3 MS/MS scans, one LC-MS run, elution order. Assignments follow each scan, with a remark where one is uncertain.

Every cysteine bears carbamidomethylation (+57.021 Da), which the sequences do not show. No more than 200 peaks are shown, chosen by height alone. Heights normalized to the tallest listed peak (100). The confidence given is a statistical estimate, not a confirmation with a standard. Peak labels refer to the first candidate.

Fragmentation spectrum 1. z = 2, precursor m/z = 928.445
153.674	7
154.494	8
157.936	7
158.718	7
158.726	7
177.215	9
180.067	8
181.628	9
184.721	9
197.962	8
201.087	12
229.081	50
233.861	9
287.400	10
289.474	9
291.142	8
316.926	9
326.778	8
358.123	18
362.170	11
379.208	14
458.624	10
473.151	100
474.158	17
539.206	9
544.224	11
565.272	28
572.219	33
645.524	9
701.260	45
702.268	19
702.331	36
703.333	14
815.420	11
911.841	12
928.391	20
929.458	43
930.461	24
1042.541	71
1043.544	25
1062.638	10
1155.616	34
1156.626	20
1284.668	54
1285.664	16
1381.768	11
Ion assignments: 379.208 y(3), 565.272 y(5), 702.331 y(6), 815.420 y(7), 1042.541 y(9), 1155.616 y(10), 1284.668 y(11), 229.081 b(2), 358.123 b(3), 473.151 b(4), 572.219 b(5), 701.260 b(6), 201.087 a(2), 544.224 a(5), 474.158 b(4) M+1, 702.268 b(6) M+1, 703.333 y(6) M+1, 1043.544 y(9) M+1, 1156.626 y(10) M+1, 1285.664 y(11) M+1
Match: (+26)-SDEDVEILNIHGEGFR (probable)
Protein: Two component transcriptional regulator, winged helix family (Fjoh_3460, A5FEA3)
Protein positions: 214-229
Neutral mass: 1854.875 Da

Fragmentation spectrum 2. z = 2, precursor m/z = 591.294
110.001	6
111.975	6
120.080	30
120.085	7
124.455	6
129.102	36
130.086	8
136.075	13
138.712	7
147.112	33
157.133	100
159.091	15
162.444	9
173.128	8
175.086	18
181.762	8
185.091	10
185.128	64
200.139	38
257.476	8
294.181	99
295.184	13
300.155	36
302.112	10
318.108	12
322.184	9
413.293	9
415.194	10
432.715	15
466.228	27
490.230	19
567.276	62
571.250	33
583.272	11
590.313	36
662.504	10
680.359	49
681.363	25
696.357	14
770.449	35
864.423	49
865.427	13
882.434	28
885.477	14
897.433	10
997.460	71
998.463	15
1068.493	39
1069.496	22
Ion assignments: 147.112 y(1), 294.181 y(2), 466.228 y(4), 567.276 y(5), 680.359 y(6), 882.434 y(7), 997.460 y(8), 1068.493 y(9), 185.128 b(2), 300.155 b(3), 129.102 y(1)-H2O, 130.086 y(1)-NH3, 864.423 y(7)-H2O, 432.715 y(7)-H2O^2+, 490.230 y(8)-H2O^2+, 157.133 a(2), 318.108 internal DW(ox), 120.080 imm. F, 159.091 imm. W, 295.184 y(2) M+1, 681.363 y(6) M+1, 865.427 y(7)-H2O M+1, 998.463 y(8) M+1, 1069.496 y(9) M+1
Match: LADW(ox)LTGDFK (favoured)
Neutral mass: 1180.573 Da

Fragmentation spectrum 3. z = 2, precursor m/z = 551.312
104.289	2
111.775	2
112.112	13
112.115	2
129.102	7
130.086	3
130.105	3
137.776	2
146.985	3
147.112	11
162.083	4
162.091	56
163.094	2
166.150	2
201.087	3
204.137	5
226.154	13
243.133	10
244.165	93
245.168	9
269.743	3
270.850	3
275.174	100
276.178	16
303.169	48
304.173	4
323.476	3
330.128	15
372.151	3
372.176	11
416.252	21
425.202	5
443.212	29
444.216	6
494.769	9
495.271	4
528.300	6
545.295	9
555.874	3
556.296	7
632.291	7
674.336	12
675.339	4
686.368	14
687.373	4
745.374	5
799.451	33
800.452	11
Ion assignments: 147.112 y(1), 244.165 y(2), 686.368 y(6), 799.451 y(7), 303.169 b(2), 416.252 b(3), 545.295 b(4), 674.336 b(5), 745.374 b(6), 129.102 y(1)-H2O, 130.086 y(1)-NH3, 226.154 y(2)-H2O, 112.112 a(1), 275.174 a(2), 201.087 internal EA, 243.133 internal LE, 330.128 internal EEA, 372.176 internal LEE, 443.212 internal LEEA, 245.168 y(2) M+1, 276.178 a(2) M+1, 304.173 b(2) M+1, 444.216 internal LEEA M+1, 675.339 b(5) M+1, 687.373 y(6) M+1, 800.452 y(7) M+1
Match: (+26)-IYLEEAIPK (probable)
Protein: TonB-dependent receptor, plug (Fjoh_1490, A5FJU2)
Protein positions: 805-813
Neutral mass: 1100.609 Da

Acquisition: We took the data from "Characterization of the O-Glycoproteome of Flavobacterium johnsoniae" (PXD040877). Sample from Flavobacterium johnsoniae UW101. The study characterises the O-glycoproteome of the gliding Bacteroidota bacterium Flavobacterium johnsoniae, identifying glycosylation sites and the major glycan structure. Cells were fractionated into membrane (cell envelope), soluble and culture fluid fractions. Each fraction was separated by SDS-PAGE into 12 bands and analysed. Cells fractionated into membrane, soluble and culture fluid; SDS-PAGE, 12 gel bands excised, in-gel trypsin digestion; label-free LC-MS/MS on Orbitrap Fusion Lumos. Conditions of this sample: strain: UW101; extract: SDS-PAGE gel bands, trypsin digest. Cleavage enzyme: trypsin. Data were collected on Orbitrap Fusion Lumos.